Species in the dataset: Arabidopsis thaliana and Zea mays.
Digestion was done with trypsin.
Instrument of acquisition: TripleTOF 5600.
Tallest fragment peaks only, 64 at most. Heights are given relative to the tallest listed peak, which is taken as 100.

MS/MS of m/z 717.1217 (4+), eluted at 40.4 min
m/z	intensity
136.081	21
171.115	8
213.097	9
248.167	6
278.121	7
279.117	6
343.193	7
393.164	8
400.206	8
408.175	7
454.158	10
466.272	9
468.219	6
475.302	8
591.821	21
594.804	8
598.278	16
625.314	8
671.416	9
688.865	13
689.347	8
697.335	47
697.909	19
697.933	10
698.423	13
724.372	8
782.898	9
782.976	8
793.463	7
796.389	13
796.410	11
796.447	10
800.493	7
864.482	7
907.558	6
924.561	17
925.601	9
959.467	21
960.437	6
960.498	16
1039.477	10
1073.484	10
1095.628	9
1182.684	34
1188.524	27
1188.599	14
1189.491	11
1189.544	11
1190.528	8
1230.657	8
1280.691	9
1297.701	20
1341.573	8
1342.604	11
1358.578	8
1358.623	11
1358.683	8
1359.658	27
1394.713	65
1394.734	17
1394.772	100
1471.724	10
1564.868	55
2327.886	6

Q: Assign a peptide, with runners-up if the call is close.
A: VYRYDVYNDLGLPDSGNPRPVLGGTK
Posterior probability: 99%

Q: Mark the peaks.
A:
  171.12 internal-LG
  248.17 y2
  475.30 y5
  591.82 y12++
  671.42 y7
  688.87 y14-H2O++
  689.35 y14-NH3++
  697.34 b5
  782.90 y16++
  796.39 b6
  907.56 y9-NH3
  924.56 y9
  959.47 b7
  1073.48 b8
  1095.63 y11
  1182.68 y12
  1188.52 b9
  1189.54 b9 isotope
  1190.53 b9 2nd isotope
  1280.69 y13-NH3
  1297.70 y13
  1341.57 b11-NH3
  1358.62 b11
  1394.73 y14
  1471.72 b12
  1564.87 y16

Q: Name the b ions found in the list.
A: b5, b6, b7, b8, b9, b11 and b12.

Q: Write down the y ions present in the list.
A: y2, y5, y7, y9, y11, y12, y13, y14 and y16.